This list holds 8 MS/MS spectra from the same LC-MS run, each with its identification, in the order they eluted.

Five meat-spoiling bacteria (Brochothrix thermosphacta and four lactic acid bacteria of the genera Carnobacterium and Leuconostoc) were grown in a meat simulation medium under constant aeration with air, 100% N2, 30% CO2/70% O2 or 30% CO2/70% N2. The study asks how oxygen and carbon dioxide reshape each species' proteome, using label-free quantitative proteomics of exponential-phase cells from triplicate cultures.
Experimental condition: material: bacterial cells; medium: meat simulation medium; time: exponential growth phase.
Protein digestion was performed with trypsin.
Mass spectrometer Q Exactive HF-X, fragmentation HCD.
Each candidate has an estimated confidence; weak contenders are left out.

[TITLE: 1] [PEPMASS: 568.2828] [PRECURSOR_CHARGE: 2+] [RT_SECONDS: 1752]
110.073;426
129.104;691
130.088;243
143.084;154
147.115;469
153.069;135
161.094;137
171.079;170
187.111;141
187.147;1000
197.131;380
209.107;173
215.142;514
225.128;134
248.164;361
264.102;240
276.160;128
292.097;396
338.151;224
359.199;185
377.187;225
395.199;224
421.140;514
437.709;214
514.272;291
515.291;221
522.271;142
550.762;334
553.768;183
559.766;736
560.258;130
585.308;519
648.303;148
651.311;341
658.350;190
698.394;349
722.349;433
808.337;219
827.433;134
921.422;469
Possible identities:
1. TILC[+57.0215]NSADNK (fairly high)
Mods: carbamidomethylation on C4 | Elemental formula: C45H78N14O18S | Neutral mass: 1134.551 Da
Fragment matches:
129.104 y1-H2O+
130.088 y1-NH3+
147.115 y1+
187.147 a2+
197.131 b2-H2O+
215.142 b2+
559.766 prec-NH3++
648.303 y6+
808.337 y7+
921.422 y8+

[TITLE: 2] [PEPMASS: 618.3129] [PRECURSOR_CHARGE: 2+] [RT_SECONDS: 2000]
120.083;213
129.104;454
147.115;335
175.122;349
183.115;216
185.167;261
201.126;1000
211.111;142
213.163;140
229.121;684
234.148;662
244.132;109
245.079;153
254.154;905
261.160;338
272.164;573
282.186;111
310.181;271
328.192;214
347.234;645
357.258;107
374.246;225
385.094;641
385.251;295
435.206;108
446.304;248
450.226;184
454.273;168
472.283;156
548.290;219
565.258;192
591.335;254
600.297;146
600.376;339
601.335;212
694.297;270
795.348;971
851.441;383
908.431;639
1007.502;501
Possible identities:
1. EVVLTEDSSEK (high)
Mods: none | Elemental formula: C51H86N12O23 | Source protein: Phenylalanine--tRNA ligase beta subunit (pheT, A0A7Z8CXK6) | Neutral mass: 1234.611 Da
Fragment matches:
129.104 y1-H2O+
147.115 y1+
201.126 a2+
211.111 b2-H2O+
229.121 b2+
310.181 b3-H2O+
328.192 b3+
450.226 y4+
565.258 y5+
694.297 y6+
795.348 y7+
908.431 y8+
1007.502 y9+

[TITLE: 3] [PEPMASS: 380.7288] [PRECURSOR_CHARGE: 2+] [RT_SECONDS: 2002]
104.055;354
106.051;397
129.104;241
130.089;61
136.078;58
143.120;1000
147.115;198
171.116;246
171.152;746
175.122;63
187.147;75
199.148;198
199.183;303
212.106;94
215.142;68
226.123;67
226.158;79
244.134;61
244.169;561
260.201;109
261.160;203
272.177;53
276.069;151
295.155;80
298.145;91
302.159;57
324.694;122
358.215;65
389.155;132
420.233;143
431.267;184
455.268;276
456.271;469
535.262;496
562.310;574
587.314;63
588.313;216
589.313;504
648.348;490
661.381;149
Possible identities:
1. VVMGLNK (high)
Mods: none | Elemental formula: C33H61N9O9S | Source protein: Protease HtpX homolog (htpX, A0A2R7ZVQ0) | Neutral mass: 759.443 Da
Fragment matches:
104.055 imm. M
129.104 y1-H2O+
130.089 y1-NH3+
147.115 y1+
171.152 a2+
199.148 b2+
244.134 y2-NH3+
261.160 y2+
302.159 MGL internal
431.267 y4+
562.310 y5+
661.381 y6+

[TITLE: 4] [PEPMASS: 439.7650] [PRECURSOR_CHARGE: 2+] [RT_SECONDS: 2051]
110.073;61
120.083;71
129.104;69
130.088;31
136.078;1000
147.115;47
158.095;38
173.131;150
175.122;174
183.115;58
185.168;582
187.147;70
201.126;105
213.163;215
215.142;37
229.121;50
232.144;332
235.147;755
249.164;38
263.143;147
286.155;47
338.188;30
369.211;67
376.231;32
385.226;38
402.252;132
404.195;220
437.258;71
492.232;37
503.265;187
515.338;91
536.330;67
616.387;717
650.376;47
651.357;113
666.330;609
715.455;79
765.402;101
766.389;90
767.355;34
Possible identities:
1. YVTIVQR (high)
Mods: none | Elemental formula: C40H67N11O11 | Source protein: Cell shape-determining protein MreC (mreC, A0A5F0MS29) | Neutral mass: 877.515 Da
Fragment matches:
136.078 imm. Y
158.095 y1-NH3+
173.131 VT-CO internal
175.122 y1+
183.115 VT-H2O internal
185.168 IV-CO internal
187.147 TI-CO internal
201.126 VT internal
213.163 IV internal
215.142 TI internal
235.147 a2+
263.143 b2+
286.155 y2-NH3+
385.226 y3-NH3+
402.252 y3+
515.338 y4+
616.387 y5+
715.455 y6+

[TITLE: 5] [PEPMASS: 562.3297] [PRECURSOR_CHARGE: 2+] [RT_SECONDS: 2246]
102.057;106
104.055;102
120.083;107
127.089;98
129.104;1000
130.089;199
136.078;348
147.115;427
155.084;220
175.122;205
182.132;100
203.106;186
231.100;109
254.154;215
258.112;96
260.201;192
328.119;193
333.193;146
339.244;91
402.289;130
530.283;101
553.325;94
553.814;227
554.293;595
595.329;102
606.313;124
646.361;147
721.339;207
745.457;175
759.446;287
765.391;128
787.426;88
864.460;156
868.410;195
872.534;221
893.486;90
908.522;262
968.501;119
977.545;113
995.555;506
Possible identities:
1. KSYGSLEVLK (high)
Mods: none | Elemental formula: C51H86N12O16 | Neutral mass: 1122.645 Da
Fragment matches:
102.057 imm. E
129.104 y1-H2O+
130.089 y1-NH3+
136.078 imm. Y
147.115 y1+
260.201 y2+
553.325 prec-H2O++
553.814 prec-NH3++
745.457 y7+
765.391 b7+
864.460 b8+
908.522 y8+
977.545 b9+
995.555 y9+
Apparently also in the isolation window: RLMEIGSYR (2+), giving y1+ 175.122, b4+ 530.283, y5+ 595.329, b7+ 787.426, y8+ 968.501

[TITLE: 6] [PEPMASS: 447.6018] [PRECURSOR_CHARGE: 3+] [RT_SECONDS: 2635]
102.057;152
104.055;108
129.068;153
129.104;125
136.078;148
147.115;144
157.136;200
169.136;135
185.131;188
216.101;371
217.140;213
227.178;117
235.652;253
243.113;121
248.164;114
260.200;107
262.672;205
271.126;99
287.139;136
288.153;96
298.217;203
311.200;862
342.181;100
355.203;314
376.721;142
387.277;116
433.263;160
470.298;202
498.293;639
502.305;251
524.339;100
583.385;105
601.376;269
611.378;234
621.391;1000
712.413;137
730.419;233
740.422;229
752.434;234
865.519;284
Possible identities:
1. MRPILEVNQLK (high)
Mods: none | Elemental formula: C59H105N17O16S | Neutral mass: 1339.784 Da
Fragment matches:
102.057 imm. E
104.055 imm. M
129.104 y1-H2O+
147.115 y1+
260.200 y2+
271.126 b2-NH3+
288.153 b2+
342.181 VNQ internal
470.298 a4+
498.293 b4+
502.305 y4+
583.385 a5+
601.376 y5+
611.378 b5+
712.413 y6-H2O+
730.419 y6+
740.422 b6+

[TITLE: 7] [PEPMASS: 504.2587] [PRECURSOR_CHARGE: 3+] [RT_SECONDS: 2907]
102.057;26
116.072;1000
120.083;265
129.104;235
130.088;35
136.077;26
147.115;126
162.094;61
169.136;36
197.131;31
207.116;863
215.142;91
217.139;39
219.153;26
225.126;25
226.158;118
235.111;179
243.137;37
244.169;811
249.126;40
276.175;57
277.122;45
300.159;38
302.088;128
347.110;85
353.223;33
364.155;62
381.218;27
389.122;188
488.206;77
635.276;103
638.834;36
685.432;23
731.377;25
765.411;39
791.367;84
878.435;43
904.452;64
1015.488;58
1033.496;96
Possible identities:
1. SFELGVFKEDDPK (fairly high)
Mods: none | Elemental formula: C69H103N15O23 | Neutral mass: 1509.754 Da
Fragment matches:
102.057 imm. E
120.083 imm. F
129.104 y1-H2O+
130.088 y1-NH3+
147.115 y1+
207.116 a2+
215.142 EL-CO internal
225.126 EL-H2O internal
226.158 y2-H2O+
235.111 b2+
243.137 EL internal
244.169 y2+
249.126 FE-CO internal
276.175 FK internal
277.122 FE internal
300.159 ELG internal
364.155 b3+
488.206 KEDD internal
638.834 y11++
878.435 y7+

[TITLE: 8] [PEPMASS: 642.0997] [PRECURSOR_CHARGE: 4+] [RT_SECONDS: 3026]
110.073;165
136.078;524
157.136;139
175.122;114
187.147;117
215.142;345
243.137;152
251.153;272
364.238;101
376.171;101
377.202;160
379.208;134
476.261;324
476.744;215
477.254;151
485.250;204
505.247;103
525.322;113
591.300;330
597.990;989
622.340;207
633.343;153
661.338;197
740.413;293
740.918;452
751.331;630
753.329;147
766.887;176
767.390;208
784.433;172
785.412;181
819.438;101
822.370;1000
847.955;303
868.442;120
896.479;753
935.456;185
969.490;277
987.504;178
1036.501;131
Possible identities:
1. YGQGVVGLPGGC[+57.0215]FLGPRPIDQHIK (fairly high)
Mods: carbamidomethylation on C12 | Elemental formula: C116H181N33O31S | Source protein: UDP-N-acetylglucosamine 1-carboxyvinyltransferase (murA, A0AAW8RAK4) | Neutral mass: 2564.370 Da
Fragment matches:
110.073 imm. H
136.078 imm. Y
477.254 a5+
505.247 b5+
525.322 y4+
591.300 PIDQH internal
597.990 y16+++
622.340 y5-H2O+
633.343 a7+
661.338 b7+
819.438 y14++
847.955 y15++
896.479 y16++